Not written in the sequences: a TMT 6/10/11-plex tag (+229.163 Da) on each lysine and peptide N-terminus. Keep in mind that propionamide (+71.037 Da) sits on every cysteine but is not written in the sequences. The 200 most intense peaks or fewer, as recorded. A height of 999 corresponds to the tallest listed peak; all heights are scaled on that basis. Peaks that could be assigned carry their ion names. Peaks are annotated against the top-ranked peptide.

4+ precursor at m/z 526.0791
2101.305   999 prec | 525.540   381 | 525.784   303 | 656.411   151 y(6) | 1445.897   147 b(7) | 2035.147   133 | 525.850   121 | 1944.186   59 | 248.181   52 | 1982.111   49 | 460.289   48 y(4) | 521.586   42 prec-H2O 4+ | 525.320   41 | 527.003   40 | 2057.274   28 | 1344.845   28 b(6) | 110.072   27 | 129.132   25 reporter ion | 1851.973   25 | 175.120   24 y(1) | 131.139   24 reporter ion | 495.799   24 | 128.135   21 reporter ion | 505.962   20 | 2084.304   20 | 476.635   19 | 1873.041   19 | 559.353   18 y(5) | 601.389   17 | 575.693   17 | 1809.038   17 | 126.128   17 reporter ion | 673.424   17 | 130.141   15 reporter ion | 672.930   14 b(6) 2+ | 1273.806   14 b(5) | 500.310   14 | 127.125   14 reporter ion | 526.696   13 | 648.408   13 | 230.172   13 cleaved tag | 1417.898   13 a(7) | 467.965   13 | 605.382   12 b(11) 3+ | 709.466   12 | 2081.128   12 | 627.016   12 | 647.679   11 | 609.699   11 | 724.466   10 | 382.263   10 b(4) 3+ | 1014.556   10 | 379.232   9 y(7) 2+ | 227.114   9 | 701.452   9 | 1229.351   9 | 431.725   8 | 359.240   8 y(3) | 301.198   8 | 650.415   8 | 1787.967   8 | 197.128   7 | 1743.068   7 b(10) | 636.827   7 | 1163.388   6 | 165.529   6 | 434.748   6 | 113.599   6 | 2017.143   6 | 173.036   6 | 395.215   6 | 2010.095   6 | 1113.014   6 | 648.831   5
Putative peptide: KKAEEATPVTALR
Assignment confidence: 0.99
Modifications: only the fixed ones; Precursor mass error: -0.1 ppm; Intensity explained: 50%; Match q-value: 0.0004; Neutral mass: 2100.287 Da

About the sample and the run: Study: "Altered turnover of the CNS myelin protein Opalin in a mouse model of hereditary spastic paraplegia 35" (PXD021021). The sample was taken from Mus musculus. Recorded for this sample: material: brain myelin; mixed conditions: wild type and FA2H knockout at 6, 13 and 17 months. Protein digestion was performed with trypsin. Acquisition was done on LTQ Orbitrap Velos. The software merged each recognised isotope cluster into one peak at charge 1.